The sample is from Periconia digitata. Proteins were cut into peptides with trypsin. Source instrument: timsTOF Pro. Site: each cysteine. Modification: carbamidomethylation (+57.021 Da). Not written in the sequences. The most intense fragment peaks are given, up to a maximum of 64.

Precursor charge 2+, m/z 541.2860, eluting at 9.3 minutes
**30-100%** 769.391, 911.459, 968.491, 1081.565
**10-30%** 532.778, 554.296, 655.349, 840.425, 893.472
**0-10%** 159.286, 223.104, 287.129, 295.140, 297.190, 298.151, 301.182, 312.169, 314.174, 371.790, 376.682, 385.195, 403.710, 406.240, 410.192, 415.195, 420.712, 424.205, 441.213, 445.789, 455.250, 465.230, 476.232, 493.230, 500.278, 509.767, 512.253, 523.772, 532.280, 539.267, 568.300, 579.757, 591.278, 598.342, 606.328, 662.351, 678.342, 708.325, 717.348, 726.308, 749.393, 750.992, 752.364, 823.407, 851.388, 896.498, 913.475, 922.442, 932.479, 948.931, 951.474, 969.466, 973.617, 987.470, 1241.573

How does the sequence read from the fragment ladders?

With a charge of 2+, the precursor at m/z 541.2860 amounts to 1080.557 Da as a neutral molecule.

The y series goes from the C-terminus, and its starting value is water plus a proton (19.018):
y2 312.169: +293.151 = a mass that would fit H + R
y3 441.213: +129.044 = E
y4 554.296: +113.083 = L/I
y5 655.349: +101.053 = T
y6 769.391: +114.042 = N
y7 840.425: +71.034 = A
y8 911.459: +71.034 = A
y9 968.491: +57.032 = G
Whole peptide (MH+) minus the last y ion: 113.07 = L/I

That gives LGAANTLE[293.151 Da]; these steps do not settle the rest. L stands for leucine or isoleucine, which have the same mass.

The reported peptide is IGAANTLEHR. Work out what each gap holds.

The gap of 293.151 is HR, calculated 293.160.
Peptide mass: 1080.568 Da (calculated).

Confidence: 99%
Peak labels: {"parent": 1081.565, "y(9)": 968.491, "y(8)": 911.459, "y(6)": 769.391, "y(7)": 840.425, "y(4)": 554.296, "y(5)": 655.349, "parent-NH3++": 532.778, "y(8)-H2O": 893.472, "y(6)-NH3": 752.364, "y(6)++": 385.195, "y(7)++": 420.712, "y(2)": 312.169, "y(3)": 441.213, "y(6)-NH3++": 376.682, "y(7)-NH3": 823.407, "y(9)-NH3": 951.474, "parent-H2O++": 532.280, "y(9)-NH3++": 476.232, "b(5)-NH3": 410.192}